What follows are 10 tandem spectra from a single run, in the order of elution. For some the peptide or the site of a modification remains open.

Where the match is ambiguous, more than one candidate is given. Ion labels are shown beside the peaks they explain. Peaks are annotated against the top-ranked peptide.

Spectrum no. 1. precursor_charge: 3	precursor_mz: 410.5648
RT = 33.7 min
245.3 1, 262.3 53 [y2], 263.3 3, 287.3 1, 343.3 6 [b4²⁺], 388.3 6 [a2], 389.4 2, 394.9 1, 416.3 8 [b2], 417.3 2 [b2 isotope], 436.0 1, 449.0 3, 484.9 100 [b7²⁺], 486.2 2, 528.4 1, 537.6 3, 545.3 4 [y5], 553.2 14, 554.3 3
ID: (tmt)-GEIRPADSR [80%]

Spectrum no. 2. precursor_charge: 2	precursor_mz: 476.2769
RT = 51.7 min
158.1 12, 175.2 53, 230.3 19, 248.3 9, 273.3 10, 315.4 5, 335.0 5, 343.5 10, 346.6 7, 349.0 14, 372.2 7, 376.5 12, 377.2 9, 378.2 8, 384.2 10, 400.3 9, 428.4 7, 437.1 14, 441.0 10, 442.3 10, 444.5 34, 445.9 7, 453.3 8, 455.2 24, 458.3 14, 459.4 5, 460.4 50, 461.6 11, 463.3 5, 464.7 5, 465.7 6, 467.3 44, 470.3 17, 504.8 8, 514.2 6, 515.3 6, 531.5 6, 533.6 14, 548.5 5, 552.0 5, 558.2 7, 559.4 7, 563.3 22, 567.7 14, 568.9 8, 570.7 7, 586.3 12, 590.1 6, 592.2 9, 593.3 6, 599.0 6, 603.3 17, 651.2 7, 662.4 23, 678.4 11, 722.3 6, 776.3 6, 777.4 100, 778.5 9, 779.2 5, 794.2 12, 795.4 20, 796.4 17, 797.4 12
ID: no peptide assigned

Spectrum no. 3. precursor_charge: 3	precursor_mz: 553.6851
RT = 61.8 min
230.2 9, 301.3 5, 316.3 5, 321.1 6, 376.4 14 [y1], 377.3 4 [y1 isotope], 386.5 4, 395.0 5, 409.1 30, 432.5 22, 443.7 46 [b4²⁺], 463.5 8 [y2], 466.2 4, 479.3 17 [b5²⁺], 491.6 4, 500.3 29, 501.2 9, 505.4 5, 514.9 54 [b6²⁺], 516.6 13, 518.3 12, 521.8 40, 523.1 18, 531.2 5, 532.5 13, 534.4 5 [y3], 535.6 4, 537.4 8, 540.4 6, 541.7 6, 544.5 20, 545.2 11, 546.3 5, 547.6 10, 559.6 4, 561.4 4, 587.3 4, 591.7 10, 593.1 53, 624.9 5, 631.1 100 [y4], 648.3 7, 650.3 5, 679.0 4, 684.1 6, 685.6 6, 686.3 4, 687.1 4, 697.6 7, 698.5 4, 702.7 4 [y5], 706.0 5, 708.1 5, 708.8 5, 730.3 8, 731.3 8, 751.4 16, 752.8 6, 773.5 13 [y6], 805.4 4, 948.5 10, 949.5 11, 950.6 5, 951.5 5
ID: (tmt)-K(tmt)LADAAPASK(tmt) [98%]
Calculated monoisotopic mass: 1658.0335 Da
Residues whose order the peaks leave open: K1-D4

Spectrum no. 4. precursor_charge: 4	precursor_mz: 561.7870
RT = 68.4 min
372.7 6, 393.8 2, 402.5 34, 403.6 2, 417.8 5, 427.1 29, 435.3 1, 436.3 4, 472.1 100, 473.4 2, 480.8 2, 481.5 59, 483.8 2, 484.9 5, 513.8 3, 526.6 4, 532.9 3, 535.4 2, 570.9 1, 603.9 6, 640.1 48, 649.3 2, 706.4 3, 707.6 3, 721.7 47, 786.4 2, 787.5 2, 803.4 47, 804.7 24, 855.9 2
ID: no reliable match

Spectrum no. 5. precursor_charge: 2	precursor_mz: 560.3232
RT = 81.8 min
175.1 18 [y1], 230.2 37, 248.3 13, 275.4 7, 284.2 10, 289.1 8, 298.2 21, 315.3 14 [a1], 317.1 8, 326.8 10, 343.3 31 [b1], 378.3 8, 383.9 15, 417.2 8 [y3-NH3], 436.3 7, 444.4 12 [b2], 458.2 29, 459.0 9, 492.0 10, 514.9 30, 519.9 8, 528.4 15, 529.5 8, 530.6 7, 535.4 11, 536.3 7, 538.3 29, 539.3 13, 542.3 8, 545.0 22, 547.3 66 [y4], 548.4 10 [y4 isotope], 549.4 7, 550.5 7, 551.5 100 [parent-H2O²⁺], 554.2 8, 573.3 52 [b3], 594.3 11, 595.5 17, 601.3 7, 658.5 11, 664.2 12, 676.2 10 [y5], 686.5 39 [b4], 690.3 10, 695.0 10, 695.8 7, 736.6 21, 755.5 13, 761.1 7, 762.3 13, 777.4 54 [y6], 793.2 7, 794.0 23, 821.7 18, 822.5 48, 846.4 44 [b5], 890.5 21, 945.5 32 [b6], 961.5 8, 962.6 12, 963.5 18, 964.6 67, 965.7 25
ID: (tmt)-LTEIC(cam)VR [90%]
Calculated monoisotopic mass: 1118.6321 Da
Residues whose order the peaks leave open: none

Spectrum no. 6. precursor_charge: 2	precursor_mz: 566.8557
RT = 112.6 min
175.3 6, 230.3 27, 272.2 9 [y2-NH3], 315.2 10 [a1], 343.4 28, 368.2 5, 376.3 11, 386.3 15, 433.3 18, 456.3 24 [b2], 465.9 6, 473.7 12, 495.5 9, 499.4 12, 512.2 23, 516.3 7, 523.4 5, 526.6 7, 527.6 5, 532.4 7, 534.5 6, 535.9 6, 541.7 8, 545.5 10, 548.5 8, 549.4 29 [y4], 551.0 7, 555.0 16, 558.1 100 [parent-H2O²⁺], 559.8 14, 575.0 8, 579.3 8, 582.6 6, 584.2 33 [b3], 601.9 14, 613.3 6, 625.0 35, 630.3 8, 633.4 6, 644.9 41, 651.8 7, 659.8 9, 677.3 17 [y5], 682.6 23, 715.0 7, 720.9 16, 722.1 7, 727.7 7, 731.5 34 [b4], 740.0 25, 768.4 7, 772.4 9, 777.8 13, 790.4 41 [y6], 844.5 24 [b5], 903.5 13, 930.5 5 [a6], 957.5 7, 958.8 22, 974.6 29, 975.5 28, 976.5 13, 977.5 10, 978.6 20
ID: (tmt)-LIQFLNR [90%]
Calculated monoisotopic mass: 1131.6967 Da
Residues whose order the peaks leave open: N6-R7

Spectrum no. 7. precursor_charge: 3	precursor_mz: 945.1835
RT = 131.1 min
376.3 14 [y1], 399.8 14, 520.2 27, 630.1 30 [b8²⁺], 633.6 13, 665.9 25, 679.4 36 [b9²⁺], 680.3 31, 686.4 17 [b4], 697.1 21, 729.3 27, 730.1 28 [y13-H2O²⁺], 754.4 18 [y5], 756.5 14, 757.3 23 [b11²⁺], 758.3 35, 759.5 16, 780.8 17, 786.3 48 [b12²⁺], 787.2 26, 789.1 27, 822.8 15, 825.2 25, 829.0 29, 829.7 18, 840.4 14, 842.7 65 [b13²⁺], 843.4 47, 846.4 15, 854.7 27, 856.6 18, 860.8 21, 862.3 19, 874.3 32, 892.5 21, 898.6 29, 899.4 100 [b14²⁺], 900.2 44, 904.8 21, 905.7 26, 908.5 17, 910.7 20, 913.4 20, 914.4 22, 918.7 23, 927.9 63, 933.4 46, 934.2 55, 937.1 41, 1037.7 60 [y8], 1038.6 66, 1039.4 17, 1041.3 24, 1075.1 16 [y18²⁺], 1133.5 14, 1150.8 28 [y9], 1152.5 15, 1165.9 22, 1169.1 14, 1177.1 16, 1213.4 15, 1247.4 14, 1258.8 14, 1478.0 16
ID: (tmt)-VIDEQHFC(cam)VVGGLISPVGSAYK(tmt) [95%]
Calculated monoisotopic mass: 2832.5250 Da
Residues whose order the peaks leave open: V1-E4, Q5-C8, V10-G11, S15-V17, G18-Y21

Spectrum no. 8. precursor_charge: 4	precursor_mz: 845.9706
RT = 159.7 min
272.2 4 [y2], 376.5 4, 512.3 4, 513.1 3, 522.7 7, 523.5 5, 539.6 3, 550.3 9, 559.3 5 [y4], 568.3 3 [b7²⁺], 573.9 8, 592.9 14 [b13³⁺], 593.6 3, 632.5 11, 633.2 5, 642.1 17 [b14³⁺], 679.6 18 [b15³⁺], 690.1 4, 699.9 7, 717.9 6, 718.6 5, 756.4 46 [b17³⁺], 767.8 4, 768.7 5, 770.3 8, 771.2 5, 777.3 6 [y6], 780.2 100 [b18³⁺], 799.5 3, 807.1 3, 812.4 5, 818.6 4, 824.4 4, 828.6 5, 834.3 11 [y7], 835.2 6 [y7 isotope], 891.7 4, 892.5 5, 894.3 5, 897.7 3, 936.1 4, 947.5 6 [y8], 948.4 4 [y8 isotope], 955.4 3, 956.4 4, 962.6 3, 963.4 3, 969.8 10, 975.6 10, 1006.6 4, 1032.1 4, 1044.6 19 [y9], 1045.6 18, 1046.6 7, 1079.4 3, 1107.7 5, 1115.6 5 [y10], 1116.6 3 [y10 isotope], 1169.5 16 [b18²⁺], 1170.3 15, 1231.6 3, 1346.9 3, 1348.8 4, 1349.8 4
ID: (tmt)-K(tmt)LPPLAGVYHLAGFLDDAPLGSMTWPR [99%]
Calculated monoisotopic mass: 3379.8521 Da
Residues whose order the peaks leave open: K1-G7, V8-G13, S22-M23, T24-W25, P26-R27

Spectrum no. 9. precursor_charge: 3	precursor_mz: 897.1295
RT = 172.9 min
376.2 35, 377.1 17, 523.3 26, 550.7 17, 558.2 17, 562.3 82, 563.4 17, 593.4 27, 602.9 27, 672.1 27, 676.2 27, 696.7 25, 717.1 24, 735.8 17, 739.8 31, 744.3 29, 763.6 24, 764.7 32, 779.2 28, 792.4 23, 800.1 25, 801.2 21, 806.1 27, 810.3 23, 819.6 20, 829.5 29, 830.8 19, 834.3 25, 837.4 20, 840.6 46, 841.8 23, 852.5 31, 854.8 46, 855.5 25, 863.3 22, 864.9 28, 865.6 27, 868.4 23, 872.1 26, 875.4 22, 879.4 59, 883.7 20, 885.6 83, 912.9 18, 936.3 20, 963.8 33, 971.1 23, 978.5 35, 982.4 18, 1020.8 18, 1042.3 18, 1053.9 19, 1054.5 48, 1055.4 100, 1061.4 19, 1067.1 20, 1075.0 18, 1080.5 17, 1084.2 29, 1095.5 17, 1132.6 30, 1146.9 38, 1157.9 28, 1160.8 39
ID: no reliable match

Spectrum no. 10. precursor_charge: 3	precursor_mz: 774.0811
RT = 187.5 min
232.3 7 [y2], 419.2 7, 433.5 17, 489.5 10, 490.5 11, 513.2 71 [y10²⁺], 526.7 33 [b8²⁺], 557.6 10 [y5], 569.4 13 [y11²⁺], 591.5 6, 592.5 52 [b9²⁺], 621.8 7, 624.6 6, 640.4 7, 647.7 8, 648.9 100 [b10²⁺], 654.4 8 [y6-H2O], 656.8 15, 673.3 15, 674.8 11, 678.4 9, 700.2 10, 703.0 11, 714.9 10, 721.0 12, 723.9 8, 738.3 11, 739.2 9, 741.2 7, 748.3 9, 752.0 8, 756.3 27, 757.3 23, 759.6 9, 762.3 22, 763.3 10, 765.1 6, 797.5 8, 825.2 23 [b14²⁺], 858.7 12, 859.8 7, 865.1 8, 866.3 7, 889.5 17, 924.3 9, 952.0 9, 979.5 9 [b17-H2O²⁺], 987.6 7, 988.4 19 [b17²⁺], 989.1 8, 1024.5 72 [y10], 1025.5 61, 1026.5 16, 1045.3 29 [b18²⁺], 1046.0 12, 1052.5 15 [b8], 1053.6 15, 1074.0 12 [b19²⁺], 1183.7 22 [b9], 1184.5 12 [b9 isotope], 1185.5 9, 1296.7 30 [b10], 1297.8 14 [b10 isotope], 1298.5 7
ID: (tmt)-GVM(ox)DAFGEMIPGVVDVLLGR [90%]
Calculated monoisotopic mass: 2319.2170 Da
Residues whose order the peaks leave open: G1-E8, P11-V14, V16-L17

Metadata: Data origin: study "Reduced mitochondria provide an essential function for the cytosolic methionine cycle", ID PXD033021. The sample is from Paratrimastix pyriformis. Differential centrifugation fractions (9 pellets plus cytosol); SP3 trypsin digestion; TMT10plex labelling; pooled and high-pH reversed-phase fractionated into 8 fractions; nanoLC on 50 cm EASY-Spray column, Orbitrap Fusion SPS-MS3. Recorded for this sample: material: cells; tmt channels: differential centrifugation subcellular fractions (LOPIT). The protease used was trypsin. Fragmentation by CID; spectra measured on Orbitrap Fusion. Low-resolution MS/MS; allow 0.5 m/z on fragment masses.